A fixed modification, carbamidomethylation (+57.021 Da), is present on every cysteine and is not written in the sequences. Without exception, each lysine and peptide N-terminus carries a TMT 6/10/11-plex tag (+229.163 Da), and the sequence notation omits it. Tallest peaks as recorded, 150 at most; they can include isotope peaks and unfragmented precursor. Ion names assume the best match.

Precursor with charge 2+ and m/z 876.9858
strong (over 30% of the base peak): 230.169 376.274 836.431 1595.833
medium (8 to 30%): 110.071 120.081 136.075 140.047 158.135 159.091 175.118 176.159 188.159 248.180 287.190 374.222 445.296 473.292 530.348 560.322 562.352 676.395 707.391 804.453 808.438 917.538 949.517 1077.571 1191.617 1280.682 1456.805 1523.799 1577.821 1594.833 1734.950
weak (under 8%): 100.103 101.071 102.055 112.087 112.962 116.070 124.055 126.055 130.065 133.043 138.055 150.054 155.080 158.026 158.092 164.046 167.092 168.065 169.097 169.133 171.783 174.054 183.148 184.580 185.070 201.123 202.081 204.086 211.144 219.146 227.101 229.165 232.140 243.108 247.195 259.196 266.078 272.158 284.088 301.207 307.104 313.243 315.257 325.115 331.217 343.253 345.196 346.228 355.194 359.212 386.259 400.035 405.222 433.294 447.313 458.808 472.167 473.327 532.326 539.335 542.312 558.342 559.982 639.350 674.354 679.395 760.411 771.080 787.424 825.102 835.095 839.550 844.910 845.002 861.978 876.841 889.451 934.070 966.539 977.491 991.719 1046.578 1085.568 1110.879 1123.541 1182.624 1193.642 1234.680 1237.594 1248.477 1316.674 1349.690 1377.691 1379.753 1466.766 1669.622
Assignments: 230.17 tag ion, 376.27 y1, 836.43 b6, 676.40 y3, 374.22 b2, 1077.57 b8, 1191.62 b9, 562.35 y2, 949.52 b7, 473.29 b3, 917.54 y5, 560.32 b4, 445.30 a3, 1280.68 y8, 120.08 F immonium, 804.45 y4, 707.39 b5, 159.09 W immonium, 287.19 b1, 808.44 a6, 1046.58 y6, 1193.64 y7, 679.40 a5, 1377.69 b10, 346.23 a2, 787.42 y4-NH3, 1379.75 y9, 259.20 a1, 101.07 Q immonium, 1466.77 y10, 532.33 a4, 542.31 b4-H2O, 243.11 int(QN), 102.06 E immonium
Putative IDs:
1. GSVSFELQNWK [99%]
Elemental formula: C75[13C]8H127N17[15N]2O22
Mass error: -2.4 ppm
Explained intensity: 55%
Bonds covered: 10 of 10
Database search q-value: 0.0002
Organism: Nematostella vectensis
Measured neutral mass: 1751.957 Da

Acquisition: Sample: Nematostella vectensis. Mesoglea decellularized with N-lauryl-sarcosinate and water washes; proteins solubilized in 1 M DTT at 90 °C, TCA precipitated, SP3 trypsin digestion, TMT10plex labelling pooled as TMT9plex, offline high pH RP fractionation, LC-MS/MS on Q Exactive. The sample: material: decellularized mesoglea (extracellular matrix). Digestion enzyme: trypsin. The instrument in this experiment was Q Exactive.